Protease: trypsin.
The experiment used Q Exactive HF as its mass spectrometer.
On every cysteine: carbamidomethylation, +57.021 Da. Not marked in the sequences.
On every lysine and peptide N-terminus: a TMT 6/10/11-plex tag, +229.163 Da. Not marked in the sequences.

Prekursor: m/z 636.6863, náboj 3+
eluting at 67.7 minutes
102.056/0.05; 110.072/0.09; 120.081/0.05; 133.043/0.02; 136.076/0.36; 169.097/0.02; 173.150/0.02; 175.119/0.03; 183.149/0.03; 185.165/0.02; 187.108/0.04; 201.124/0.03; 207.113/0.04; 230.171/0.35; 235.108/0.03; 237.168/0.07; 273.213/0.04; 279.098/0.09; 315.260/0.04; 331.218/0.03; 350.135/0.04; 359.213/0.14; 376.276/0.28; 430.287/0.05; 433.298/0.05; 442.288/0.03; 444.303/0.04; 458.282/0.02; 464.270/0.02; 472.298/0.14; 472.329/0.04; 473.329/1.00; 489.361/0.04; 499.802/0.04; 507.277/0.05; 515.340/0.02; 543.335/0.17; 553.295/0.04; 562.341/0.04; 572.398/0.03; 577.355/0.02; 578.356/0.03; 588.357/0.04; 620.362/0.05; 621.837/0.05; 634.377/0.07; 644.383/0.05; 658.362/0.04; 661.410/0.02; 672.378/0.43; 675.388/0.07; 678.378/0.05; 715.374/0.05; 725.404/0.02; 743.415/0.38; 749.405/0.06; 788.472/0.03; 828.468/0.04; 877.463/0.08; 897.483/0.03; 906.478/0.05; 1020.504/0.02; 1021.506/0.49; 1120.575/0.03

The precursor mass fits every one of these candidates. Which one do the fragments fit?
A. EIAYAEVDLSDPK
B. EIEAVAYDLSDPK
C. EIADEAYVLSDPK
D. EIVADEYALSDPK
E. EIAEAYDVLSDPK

E, which is EIAEAYDVLSDPK. The b and y ions that match come to 11 for A, 10 for B, 12 for C, 9 for D and 14 for E.

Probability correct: 99%
Peak labels:
mz,ion
473.329,y2
1021.506,b7
672.378,b4
743.415,b5
136.076,imm. Y
230.171,cleaved tag
376.276,y1
543.335,b3
472.298,b2
359.213,b1
279.098,internal YD
237.168,y2++
675.388,y4
644.383,a4
102.056,imm. E
906.478,b6
588.357,y3
658.362,y4-NH3
350.135,internal AYD
444.303,a2
207.113,internal AY-CO
331.218,a1
1120.575,b8
201.124,internal LS
235.108,internal AY
788.472,y5
725.404,b5-H2O
515.340,a3